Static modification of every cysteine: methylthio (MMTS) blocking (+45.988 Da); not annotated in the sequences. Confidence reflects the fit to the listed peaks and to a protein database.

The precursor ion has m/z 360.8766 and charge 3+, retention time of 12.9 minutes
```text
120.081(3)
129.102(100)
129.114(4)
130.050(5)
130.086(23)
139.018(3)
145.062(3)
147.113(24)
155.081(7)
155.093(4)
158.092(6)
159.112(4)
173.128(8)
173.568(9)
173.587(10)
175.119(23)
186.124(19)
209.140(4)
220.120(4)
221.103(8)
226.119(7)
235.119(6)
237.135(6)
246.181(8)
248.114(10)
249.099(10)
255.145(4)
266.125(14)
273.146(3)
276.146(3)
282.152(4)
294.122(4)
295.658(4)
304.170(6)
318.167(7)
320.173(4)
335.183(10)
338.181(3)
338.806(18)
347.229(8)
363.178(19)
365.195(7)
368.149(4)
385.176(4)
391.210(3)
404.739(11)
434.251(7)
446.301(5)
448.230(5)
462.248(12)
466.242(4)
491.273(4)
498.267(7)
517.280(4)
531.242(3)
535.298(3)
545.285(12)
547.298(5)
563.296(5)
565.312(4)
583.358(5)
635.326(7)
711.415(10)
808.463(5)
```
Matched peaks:
- y1 +K, 147.113
- y2 +V, 246.181
- y3 +T, 347.229
- y4 +V, 446.301
- y5 +H, 583.358
- y7 +GA, 711.415
- y8 +P, 808.463
- y8²⁺, 404.739
- b2 +SG, 145.062
- b6, 498.267
- b7 +H, 635.326
- b7²⁺, 318.167
- y1-H2O, 129.102
- y1-NH3, 130.086
- b3-H2O, 255.145
- int(PGA), 226.119
- int(GAH), 266.125
- int(HVT-H2O), 320.173
- int(HVT), 338.181
- int(PGAH), 363.178
- int(GAHV), 365.195
- int(PGAHV), 462.248
- int(PGAHVT), 563.296
Match: SGKPGAHVTVK (firm)
Theoretical neutral mass: 1079.6087 Da
Precursor error: -0.7 ppm
Matched intensity: 52%
Backbone bonds with an ion: 8 of 10
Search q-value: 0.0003
From protein: Heterogeneous nuclear ribonucleoproteins A2/B1 (Hnrnpa2b1, O88569)
Protein positions: 102-112
Organism: Mus musculus
Measured neutral mass: 1079.608 Da
Specificity: one end was not made by the enzyme
Stretches of unproven order: S1-G2, G5-A6

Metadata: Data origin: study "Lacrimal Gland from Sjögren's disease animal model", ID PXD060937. Species: Mus musculus. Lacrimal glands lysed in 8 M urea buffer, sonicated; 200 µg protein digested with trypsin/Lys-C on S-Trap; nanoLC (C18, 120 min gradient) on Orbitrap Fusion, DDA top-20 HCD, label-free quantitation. Recorded for this sample: material: lacrimal gland; strain: NOR/LtJ (NOD-derived); health: Sjögren's disease model (dry eye); time: 38 weeks of age; extract: urea lysate, S-Trap tryptic digest. The proteins were cleaved with trypsin. Setup: Orbitrap Fusion ETD, HCD.